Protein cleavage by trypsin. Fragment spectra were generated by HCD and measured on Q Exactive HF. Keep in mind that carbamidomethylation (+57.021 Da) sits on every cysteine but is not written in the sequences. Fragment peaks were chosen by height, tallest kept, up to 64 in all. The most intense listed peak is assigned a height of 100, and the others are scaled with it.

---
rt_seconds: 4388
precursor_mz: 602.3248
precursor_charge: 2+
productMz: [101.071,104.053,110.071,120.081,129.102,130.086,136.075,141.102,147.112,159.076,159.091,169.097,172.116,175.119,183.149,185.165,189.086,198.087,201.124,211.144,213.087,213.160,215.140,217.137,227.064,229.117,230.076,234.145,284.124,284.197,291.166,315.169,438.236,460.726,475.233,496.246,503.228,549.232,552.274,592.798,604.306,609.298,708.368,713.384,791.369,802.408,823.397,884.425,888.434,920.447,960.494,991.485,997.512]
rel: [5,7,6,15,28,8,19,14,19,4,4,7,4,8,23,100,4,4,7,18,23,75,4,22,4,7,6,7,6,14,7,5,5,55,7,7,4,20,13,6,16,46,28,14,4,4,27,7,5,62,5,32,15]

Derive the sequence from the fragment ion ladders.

With a charge of 2+, the precursor at m/z 602.3248 amounts to 1202.635 Da as a neutral molecule.

We read the y series from the C-terminus, starting from water plus a proton (19.018):
y1 147.112: +128.094 = K
y2 234.145: +87.033 = S
y3 291.166: +57.021 = G
y4 438.236: +147.070 = F
y? 552.274: +114.038 = possibly N, or G + G
y? 609.298: +57.024 = G
y? 708.368: +99.070 = V
y? 823.397: +115.029 = D
y? 920.447: +97.050 = P
y? 991.485: +71.038 = A
MH+ minus the last y ion: 212.16 = a gap (could be L/I + V, in either order)

Here is the b series, read from the N-terminus and starting from a proton (1.007):
b2 213.160: +212.153 = a gap (could be L/I + V, in either order)
b3 284.197: +71.037 = A

Result: <gap 212.153>APDVG<gap 114.038>FGSK, incomplete where a mass is shown.

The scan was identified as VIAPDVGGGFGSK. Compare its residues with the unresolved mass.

Gap 212.153 -> VI (212.152)
Gap 114.038 -> GG (114.043)
Calculated mass 1202.630 Da; observed 1202.635 Da.

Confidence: 99%
Marked peaks: {"120.081": "immonium F", "129.102": "y1-H2O", "130.086": "y1-NH3", "141.102": "int(AP-CO)", "147.112": "y1", "169.097": "int(AP)", "185.165": "a2", "213.087": "int(PD)", "213.160": "b2", "234.145": "y2", "284.124": "int(APD)", "284.197": "b3", "291.166": "y3", "438.236": "y4", "460.726": "y10++", "496.246": "y11++", "552.274": "y6", "609.298": "y7", "708.368": "y8", "823.397": "y9", "920.447": "y10", "991.485": "y11"}